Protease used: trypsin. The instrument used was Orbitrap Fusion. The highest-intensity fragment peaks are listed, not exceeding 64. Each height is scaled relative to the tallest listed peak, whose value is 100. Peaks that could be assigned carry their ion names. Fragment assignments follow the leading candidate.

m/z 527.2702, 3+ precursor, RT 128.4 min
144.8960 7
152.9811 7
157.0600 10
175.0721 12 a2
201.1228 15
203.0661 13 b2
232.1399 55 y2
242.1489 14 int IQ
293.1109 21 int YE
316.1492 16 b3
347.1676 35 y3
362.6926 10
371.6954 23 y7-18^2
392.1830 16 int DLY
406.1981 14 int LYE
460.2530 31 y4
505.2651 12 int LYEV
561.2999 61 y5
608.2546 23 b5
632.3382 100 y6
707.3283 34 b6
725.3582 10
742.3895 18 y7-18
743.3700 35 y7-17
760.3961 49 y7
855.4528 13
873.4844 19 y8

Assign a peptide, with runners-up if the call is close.
SDLYEVIQATLDGR
Probability correct: 99%

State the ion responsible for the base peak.
The ion y6 gives the peak at m/z 632.3382; it corresponds to the last 6 residues (ATLDGR), charge 1+.